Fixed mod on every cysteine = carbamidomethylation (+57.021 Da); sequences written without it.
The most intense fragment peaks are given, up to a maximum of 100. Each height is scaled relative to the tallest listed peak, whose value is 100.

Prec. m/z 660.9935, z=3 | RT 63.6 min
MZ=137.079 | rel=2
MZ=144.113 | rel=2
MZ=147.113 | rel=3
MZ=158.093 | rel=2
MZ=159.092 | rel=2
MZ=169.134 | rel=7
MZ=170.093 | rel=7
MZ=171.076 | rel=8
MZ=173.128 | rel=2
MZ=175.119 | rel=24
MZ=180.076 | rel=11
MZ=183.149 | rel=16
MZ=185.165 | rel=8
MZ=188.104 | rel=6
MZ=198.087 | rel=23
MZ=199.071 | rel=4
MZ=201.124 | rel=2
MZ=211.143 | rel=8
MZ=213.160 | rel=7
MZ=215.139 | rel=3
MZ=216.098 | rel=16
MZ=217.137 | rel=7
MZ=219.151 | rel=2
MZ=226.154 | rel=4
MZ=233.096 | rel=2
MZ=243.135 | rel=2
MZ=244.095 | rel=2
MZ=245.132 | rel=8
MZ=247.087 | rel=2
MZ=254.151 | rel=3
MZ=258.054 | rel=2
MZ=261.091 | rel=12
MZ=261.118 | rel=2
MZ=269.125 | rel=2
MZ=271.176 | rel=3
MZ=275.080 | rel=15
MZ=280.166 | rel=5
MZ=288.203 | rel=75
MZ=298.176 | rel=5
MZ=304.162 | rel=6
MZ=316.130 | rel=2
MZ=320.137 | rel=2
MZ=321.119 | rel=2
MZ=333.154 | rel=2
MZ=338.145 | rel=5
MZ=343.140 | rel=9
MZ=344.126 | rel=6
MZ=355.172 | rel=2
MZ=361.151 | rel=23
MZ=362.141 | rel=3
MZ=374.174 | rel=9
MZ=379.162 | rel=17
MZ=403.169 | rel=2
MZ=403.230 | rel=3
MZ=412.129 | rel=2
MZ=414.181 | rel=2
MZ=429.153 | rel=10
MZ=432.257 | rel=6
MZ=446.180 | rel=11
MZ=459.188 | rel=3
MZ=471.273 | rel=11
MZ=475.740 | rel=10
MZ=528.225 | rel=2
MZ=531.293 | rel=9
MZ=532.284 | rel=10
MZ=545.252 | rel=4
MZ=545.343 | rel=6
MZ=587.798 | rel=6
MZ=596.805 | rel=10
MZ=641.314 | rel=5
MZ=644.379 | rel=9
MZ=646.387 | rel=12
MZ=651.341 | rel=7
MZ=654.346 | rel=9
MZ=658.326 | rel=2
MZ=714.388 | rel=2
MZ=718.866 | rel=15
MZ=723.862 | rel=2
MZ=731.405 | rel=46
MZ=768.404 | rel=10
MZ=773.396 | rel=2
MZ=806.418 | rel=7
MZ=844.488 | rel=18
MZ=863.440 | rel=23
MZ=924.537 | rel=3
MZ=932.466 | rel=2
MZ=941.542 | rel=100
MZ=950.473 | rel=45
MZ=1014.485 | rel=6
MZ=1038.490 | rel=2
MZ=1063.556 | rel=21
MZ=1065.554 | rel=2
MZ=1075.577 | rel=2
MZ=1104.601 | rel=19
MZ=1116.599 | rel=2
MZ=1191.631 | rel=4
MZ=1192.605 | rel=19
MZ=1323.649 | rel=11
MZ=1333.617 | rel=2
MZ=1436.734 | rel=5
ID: NCK(carb)VLMELSGCTLKER
ID confidence: 0.90
Monoisotopic mass: 1979.9591 Da
Precursor error: -0.2 ppm
Intensity explained: 34%
Backbone bonds with an ion: 14 of 15
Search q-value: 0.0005
Protein match: Vitellogenin domain-containing protein (DPMN_192633, A0A9D4BFA6)
Protein positions: 86-101
Taxon: Dreissena polymorpha
Precursor neutral mass: 1979.959 Da
Stretches of unproven order: N1-C2
Peaks accounted for: 950.47: y8, 175.12: y1, 863.44: y7, 1063.56: y9, 1192.61: y10, 275.08: b2, 718.87: y12²⁺, 646.39: y5, 1323.65: y11, 446.18: b3, 475.74: y8²⁺, 596.81: y10²⁺, 532.28: y9²⁺, 429.15: b3-NH3, 768.40: y13²⁺, 374.17: internal LME, 806.42: y6, 432.26: y3, 545.34: y4, 304.16: y2, 587.80: y10-H2O²⁺, 1014.49: b8-NH3, 641.31: b5-NH3, 1436.73: y12, 545.25: b4, 932.47: y8-H2O, 247.09: a2, 258.05: b2-NH3, 658.33: b5, 158.09: y1-NH3, 528.23: b4-NH3

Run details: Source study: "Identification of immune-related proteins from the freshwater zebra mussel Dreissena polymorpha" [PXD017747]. Taxonomy: Dreissena polymorpha. The digest was prepared with trypsin. Source instrument: Q Exactive HF.